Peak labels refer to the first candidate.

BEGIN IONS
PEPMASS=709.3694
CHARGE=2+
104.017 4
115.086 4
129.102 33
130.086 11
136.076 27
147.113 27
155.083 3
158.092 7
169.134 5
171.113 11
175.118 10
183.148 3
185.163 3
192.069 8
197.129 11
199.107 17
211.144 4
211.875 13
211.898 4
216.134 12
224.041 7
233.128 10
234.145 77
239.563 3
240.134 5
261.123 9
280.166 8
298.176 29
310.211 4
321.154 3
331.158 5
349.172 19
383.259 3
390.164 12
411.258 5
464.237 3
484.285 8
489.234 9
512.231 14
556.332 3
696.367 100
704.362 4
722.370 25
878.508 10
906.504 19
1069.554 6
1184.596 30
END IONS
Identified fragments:
m/z 129.102: y1-H2O
m/z 130.086: y1-NH3
m/z 136.076: Y immonium
m/z 147.113: y1
m/z 183.148: internal LP-CO
m/z 211.144: internal LP
m/z 216.134: y2-H2O
m/z 234.145: y2
m/z 310.211: internal VLP
m/z 331.158: y3-H2O
m/z 349.172: y3
m/z 484.285: b4
m/z 489.234: internal DPIY
m/z 512.231: y4
m/z 696.367: b6
m/z 704.362: y6-H2O
m/z 722.370: y6
m/z 878.508: a8
m/z 906.504: b8
m/z 1069.554: b9
m/z 1184.596: b10
Possible peptides:
* RDVLPDPIYN(deam)SK 0.99
PTMs: deamidation on N10 | Chemical formula: C63H100N16O21 | Monoisotopic mass: 1416.7249 Da | Bonds covered: 6 of 11 | Protein: Small ribosomal subunit protein uS7 (rpsG, P21469) | Position in protein: 10-21 | Taxon: Bacillus subtilis | Precursor neutral mass: 1416.724 Da

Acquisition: The sample comes from Bacillus subtilis subsp. subtilis str. 168. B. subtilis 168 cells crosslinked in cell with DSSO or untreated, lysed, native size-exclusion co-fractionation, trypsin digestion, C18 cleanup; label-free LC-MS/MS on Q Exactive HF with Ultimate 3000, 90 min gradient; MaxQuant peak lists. Sample details: strain: 168. Protein cleavage by trypsin.